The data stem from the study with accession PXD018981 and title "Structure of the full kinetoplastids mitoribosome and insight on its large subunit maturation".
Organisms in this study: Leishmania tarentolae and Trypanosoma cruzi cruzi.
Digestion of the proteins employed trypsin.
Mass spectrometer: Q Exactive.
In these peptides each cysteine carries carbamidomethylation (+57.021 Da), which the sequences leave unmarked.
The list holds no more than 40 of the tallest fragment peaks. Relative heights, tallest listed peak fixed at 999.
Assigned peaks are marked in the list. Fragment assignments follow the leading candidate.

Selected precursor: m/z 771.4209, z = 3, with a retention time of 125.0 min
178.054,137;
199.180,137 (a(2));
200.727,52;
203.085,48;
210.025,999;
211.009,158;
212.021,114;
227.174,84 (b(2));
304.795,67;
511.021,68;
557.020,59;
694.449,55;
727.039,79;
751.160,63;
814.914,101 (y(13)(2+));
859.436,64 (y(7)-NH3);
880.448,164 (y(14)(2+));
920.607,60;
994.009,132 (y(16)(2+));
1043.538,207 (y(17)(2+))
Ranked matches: {"IIVNLMQEPLREEMALERK": "60%"}
Observed mass: 2311.241 Da